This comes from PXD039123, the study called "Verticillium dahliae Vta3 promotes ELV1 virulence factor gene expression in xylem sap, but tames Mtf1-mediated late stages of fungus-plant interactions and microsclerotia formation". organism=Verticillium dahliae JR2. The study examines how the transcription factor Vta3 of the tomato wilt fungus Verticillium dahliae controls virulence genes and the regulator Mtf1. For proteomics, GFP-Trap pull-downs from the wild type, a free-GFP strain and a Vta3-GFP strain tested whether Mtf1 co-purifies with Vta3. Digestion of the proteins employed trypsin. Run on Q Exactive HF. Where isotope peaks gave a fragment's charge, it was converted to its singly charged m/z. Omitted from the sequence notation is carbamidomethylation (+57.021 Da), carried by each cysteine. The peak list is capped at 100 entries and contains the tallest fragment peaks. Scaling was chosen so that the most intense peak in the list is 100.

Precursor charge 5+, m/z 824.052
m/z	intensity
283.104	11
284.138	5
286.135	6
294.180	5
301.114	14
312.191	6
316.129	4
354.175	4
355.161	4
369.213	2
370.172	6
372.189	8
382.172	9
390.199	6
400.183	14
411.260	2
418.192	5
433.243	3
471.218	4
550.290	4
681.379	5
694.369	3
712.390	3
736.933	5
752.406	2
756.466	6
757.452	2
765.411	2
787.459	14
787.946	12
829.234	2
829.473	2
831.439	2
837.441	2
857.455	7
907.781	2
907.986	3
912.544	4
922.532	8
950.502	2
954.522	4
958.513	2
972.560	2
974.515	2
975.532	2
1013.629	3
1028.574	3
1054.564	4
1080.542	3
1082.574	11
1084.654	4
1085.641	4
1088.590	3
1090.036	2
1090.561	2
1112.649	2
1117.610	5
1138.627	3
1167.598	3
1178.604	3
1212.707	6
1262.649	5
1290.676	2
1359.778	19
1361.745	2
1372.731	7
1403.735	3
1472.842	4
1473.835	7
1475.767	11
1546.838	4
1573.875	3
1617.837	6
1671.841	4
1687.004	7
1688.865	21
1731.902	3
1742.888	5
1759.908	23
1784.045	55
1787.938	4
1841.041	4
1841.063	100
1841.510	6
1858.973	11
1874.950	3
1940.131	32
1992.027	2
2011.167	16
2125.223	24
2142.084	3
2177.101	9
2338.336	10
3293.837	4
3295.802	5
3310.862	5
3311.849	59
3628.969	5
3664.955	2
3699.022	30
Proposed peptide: SGSSVANTTPELLREHVNVNAVGPLTLFQATRPLLQASK
Confidence: 90%
Annotation:
433.243  y(4)
756.466  y(7)
1013.629  y(9)
1084.654  y(10)
1212.707  y(11)
1359.778  y(12)
1472.842  y(13)
736.933  y(13)²⁺
787.459  y(14)²⁺
1687.004  y(15)
1784.045  y(16)
1841.063  y(17)
1940.131  y(18)
2011.167  y(19)
2125.223  y(20)
1112.649  y(21)²⁺
2338.336  y(22)
3311.849  y(30)
3699.022  y(34)
418.192  b(5)
1992.027  b(19)
2177.101  b(21)
3293.837  y(30)-H2O
1841.041  y(34)-H2O²⁺
1841.510  y(34)-NH3²⁺
301.114  b(4)-H2O
400.183  b(5)-H2O
471.218  b(6)-H2O
1874.950  b(18)-H2O
1080.542  b(21)-NH3²⁺
390.199  a(5)
294.180  int PLT-H2O
312.191  int PLT
369.213  int GPLT
372.189  int SVAN
1473.835  y(13)+i